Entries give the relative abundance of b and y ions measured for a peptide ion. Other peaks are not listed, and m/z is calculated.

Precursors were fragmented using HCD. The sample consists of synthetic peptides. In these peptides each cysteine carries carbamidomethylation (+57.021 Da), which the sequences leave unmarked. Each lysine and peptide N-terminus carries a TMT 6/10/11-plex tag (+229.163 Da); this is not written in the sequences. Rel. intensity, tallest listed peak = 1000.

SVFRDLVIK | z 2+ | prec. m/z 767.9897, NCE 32
317.202;110 b1
376.276;1000 y1
416.271;110 b2
489.360;310 y2
560.358;70 y7++
580.355;170 b8++
588.428;70 y3
701.512;600 y4
719.440;170 b4
816.539;250 y5
834.467;460 b5
1046.620;110 b7
1159.704;350 b8

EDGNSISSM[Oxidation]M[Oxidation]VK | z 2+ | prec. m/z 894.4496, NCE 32
359.213;290 b1
376.276;700 y1
474.240;1000 b2
475.344;190 y2
531.261;80 b3
622.380;80 y3
645.304;220 b4
732.336;300 b5
769.415;20 y4
845.420;380 b6
856.447;60 y5
932.452;190 b7
943.479;110 y6
1019.484;100 b8
1056.563;30 y7
1143.595;40 y8
1166.520;50 b9
1257.638;20 y9
1313.555;30 b10
1314.660;100 y10
1412.624;50 b11
1429.686;30 y11

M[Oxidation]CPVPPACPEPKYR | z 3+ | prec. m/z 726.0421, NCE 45
175.119;550 y1
338.182;100 y2
377.206;300 b1
396.750;340 y4++
509.798;190 y6++
537.236;850 b2
589.813;130 y7++
625.332;60 y8++
634.289;50 b3
673.858;620 y9++
695.440;30 y3
722.384;580 y10++
733.357;210 b4
792.493;1000 y4
921.536;70 y5
1018.588;770 y6
1178.619;190 y7
1249.656;230 y8
1346.709;470 y9
1443.762;500 y10
1542.830;20 y11
1639.883;30 y12

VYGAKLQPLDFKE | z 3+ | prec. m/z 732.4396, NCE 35
148.060;50 y1
329.239;310 b1
489.313;280 b5++
492.302;120 b2
505.318;140 y2
545.855;300 b6++
549.323;50 b3
609.884;1000 b7++
620.361;60 b4
652.387;510 y3
658.411;40 b8++
714.953;100 b9++
767.414;180 y4
772.466;400 b10++
788.479;30 y9++
823.998;20 y10++
846.000;30 b11++
852.508;100 y11++
880.498;50 y5
934.040;240 y12++
977.551;540 y6
1090.703;20 b6
1105.609;50 y7
1218.761;80 b7

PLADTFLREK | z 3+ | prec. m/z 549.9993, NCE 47
253.163;90 y2++
327.223;40 b1
331.213;40 y3++
376.276;750 y1
387.755;50 y4++
440.307;410 b2
461.290;70 y5++
505.318;530 y2
511.344;310 b3
511.813;540 y6++
572.340;30 b8++
604.845;90 y8++
626.371;1000 b4
661.388;70 y9++
727.419;340 b5
774.503;40 y4
874.487;90 b6
987.571;30 b7
1022.620;50 y6
1137.646;50 y7
1208.684;50 y8
1321.768;60 y9

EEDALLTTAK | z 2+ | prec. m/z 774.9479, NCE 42
359.213;420 b1
376.276;490 y1
447.313;260 y2
488.255;210 b2
548.361;180 y3
603.282;1000 b3
649.408;210 y4
674.319;590 b4
762.492;120 y5
787.404;430 b5
875.576;40 y6
900.488;170 b6
946.613;60 y7
1001.535;40 b7
1061.640;10 y8
1102.583;10 b8

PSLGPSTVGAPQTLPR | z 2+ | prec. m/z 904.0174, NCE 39
175.119;136 y1
272.172;407 y2
327.223;34 b1
385.256;136 y3
414.255;1000 b2
486.303;85 y4
527.339;559 b3
584.361;491 b4
614.362;17 y5
711.415;254 y6
768.445;85 b6
782.452;68 y7
839.473;220 y8
869.493;169 b7
938.542;102 y9
968.561;136 b8
1025.583;203 b9
1039.589;68 y10
1096.620;441 b10
1126.621;51 y11
1223.674;288 y12
1280.696;475 y13
1321.731;17 b12
1393.780;102 y14
1422.779;17 b13
1480.812;68 y15
1535.863;17 b14

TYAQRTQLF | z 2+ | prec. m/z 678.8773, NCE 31
331.218;500 b1
425.243;500 b5++
539.796;1000 b7++
565.318;500 b3
596.338;1000 b8++
693.377;1000 b4
1026.537;1000 y8

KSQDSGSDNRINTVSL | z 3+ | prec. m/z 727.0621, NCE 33
132.102;60 y1
219.134;230 y2
294.218;80 b1++
337.734;60 b2++
401.763;130 b3++
459.276;1000 b4++
502.792;60 b5++
531.303;30 b6++
574.819;50 b7++
632.333;880 b8++
689.354;760 b9++
880.968;60 b12++
916.521;410 y8
931.492;100 b13++
981.026;130 b14++
1262.634;180 y12